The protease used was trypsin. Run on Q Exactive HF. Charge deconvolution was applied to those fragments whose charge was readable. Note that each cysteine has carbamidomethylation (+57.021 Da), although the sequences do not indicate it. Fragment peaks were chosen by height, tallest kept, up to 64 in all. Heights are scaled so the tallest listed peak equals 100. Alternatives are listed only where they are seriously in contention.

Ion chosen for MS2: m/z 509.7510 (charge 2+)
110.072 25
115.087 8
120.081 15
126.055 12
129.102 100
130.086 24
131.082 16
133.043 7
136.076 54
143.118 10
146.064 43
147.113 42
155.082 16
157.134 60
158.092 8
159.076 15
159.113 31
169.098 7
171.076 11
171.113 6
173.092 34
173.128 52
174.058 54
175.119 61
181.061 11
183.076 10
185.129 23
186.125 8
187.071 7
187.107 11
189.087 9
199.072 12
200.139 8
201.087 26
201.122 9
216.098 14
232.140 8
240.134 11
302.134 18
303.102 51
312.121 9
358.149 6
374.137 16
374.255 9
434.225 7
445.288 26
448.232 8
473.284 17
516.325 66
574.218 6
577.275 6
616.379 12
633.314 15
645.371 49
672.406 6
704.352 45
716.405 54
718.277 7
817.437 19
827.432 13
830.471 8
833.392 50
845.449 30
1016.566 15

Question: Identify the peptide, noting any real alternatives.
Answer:
1. [Acetyl]-MEAEAAAKR (99%)

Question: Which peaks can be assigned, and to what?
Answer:
  175.119 y1
  374.255 y3
  445.288 y4
  516.325 y5
  645.371 y6
  716.405 y7
  845.449 y8
  174.058 b1
  303.102 b2
  374.137 b3
  574.218 b5
  158.092 y1-NH3
  827.432 y8-H2O
  146.064 a1

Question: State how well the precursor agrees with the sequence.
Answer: We calculate m/z 509.7529, so the error is -3.8 ppm.